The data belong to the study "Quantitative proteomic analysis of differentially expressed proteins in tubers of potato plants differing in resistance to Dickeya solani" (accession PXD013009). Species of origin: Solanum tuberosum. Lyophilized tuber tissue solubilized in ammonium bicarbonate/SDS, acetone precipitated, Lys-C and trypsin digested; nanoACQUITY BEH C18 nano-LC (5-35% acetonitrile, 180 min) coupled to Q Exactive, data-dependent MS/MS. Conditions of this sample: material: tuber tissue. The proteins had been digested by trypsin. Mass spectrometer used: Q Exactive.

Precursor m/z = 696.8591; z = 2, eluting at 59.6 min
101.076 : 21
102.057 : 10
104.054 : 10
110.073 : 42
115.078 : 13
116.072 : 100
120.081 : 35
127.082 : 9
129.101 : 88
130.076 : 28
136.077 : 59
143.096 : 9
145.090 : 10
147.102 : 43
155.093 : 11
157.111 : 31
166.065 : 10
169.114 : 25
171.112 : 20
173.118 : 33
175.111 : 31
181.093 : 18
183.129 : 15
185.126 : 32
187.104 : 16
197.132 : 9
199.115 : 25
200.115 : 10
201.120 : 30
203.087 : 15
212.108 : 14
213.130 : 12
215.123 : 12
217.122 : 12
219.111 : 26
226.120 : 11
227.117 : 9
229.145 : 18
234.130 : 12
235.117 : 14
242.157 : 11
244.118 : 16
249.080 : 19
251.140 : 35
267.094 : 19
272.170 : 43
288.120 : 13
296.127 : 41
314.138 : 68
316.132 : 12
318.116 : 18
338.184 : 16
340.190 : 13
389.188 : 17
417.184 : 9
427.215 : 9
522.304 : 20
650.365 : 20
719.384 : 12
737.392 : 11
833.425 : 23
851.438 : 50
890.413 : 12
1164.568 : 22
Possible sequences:
1. IHSLAQSNPTDIP (prob. 99%)
PTMs: none
Elemental formula: C60H97N17O21
Calculated monoisotopic mass: 1391.7045 Da
Mass error: -0.6 ppm
Backbone bonds with an ion: 7 of 12
Residues the ladder does not order: I1-S3, L4-A5, P9-D11
Fragment ions: imm(H) at 110.073 | y1 at 116.072 | int. PTD-H2O at 296.127 | int. PTD at 314.138 | b3 at 338.184 | y4-H2O at 427.215 | b5 at 522.304 | b6 at 650.365 | b7-H2O at 719.384 | b7 at 737.392 | b8-H2O at 833.425 | b8 at 851.438 | b11 at 1164.568